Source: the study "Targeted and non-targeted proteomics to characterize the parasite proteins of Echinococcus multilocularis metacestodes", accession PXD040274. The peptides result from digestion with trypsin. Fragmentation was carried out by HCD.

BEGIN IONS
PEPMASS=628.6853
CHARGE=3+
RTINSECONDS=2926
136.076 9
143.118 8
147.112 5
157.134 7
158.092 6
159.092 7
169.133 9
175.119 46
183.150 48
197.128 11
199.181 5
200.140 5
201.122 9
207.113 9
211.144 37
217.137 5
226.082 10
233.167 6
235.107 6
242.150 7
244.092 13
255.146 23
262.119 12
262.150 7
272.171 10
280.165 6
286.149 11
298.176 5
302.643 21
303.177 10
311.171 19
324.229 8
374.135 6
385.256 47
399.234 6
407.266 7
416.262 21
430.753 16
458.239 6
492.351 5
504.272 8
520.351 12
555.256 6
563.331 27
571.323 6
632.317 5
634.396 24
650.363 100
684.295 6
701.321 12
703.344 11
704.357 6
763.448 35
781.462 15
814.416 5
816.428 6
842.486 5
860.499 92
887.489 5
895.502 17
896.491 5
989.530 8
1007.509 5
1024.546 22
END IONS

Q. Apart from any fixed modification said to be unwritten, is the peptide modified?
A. No, none to report.

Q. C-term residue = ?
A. R = arginine.

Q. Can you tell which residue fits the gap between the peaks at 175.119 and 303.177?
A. The step is 128.058; glutamine (Q) has residue mass 128.059 and matches it.

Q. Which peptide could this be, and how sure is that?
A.
* IPLPVNFNEPLSFLQR (high)

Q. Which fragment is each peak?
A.
y1 175.119
y2 303.177
y3 416.262
y4 563.331
y5 650.363
y6 763.448
y7 860.499
y7 2+ 430.753
b2 211.144
b3 324.229
b5 520.351
b6 634.396
b7 781.462
b8 895.502
b9 1024.546
y1-NH3 158.092
y2-NH3 286.149
y3-NH3 399.234
y7-H2O 842.486
a2 183.150
a5 492.351
int PV-CO 169.133
int PV 197.128
int LS 201.122
int SF-CO 207.113
int NE-H2O 226.082
int SF 235.107
int LQ 242.150
int NE 244.092
int NF 262.119
int PLS-H2O 280.165
int PLS 298.176
int PVN 311.171
int PLPV 407.266
int PVNF 458.239
int PVNFNE 701.321